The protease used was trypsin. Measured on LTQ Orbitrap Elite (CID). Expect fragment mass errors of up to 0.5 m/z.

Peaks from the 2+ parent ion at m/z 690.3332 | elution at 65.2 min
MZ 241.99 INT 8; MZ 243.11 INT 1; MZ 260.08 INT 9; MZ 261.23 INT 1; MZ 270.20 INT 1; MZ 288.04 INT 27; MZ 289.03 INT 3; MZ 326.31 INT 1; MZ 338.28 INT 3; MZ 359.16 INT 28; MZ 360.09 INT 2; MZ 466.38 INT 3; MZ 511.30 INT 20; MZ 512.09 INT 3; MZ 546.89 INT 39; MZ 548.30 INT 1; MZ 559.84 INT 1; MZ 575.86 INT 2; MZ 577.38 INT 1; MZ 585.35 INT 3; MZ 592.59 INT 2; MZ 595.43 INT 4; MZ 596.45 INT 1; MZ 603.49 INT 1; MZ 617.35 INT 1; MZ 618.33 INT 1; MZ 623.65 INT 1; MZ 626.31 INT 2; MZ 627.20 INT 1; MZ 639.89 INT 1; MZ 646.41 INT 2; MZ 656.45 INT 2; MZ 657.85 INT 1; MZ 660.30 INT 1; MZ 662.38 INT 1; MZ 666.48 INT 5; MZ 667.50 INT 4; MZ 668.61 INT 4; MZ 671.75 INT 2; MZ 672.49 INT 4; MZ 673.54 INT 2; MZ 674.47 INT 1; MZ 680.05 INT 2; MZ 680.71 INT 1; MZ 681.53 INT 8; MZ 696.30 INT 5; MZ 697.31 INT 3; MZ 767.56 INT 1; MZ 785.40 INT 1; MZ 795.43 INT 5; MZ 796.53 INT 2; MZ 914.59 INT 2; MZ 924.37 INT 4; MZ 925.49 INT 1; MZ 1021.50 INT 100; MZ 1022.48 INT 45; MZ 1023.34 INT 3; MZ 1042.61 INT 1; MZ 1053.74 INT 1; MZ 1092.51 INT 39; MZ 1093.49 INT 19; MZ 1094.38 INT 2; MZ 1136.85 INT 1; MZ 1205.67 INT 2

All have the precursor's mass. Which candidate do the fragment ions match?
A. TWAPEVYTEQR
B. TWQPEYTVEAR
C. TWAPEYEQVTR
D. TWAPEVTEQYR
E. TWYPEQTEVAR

(D)

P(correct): 99%
Peak assignments: 260.08: a_2 | 288.04: b_2 | 338.28: y_2 | 359.16: b_3 | 360.09: b_3 iso1 | 466.38: y_3 | 511.30: y_8²⁺ | 546.89: y_9²⁺ | 585.35: b_5 | 595.43: y_4 | 596.45: y_4 iso1 | 666.48: b_6-H2O | 681.53: precursor-H2O²⁺ | 696.30: y_5 | 697.31: y_5 iso1 | 795.43: y_6 | 796.53: y_6 iso1 | 924.37: y_7 | 925.49: y_7 iso1 | 1021.50: y_8 | 1022.48: y_8 iso1 | 1092.51: y_9 | 1093.49: y_9 iso1 | 1205.67: b_10